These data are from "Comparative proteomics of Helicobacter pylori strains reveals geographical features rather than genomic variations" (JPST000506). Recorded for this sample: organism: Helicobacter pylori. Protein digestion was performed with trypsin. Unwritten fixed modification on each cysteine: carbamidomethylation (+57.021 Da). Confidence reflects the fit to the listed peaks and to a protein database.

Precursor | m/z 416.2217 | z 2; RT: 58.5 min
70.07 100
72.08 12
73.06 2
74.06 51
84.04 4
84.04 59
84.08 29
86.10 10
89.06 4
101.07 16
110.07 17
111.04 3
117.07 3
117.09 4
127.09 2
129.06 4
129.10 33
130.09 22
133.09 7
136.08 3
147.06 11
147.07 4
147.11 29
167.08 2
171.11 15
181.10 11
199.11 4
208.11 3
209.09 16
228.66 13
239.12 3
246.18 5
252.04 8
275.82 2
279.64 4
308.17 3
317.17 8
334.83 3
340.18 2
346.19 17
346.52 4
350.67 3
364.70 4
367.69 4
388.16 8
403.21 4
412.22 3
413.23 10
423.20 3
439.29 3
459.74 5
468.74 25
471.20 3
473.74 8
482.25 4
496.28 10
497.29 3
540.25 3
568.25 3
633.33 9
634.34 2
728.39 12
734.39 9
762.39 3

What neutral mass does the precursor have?
830.429 Da. Working: subtract the proton mass 1.00728 from the m/z, then multiply by 2.

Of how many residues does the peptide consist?
A total of 7 residues.

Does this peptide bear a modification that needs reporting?
No, nothing to report.

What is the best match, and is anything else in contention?
  PTHSYVK: confident, 99%

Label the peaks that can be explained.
{"imm. P": 70.07, "imm. T": 74.06, "y1-18": 129.10, "imm. K-17": 84.08, "y1": 147.11, "y1-17": 130.09, "imm. H": 110.07, "a2": 171.11, "imm. V": 72.08, "b2-18": 181.10, "y4": 496.28, "y6": 734.39, "y5": 633.33, "int. HSY": 388.16, "y5^2": 317.17, "y2": 246.18, "b2": 199.11, "y6^2": 367.69, "b4": 423.20, "b5-18": 568.25, "imm. Y": 136.08, "a3": 308.17}

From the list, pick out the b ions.
b2 and b4.

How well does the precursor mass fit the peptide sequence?
By calculation the m/z is 416.2216, which means an error of +0.2 ppm.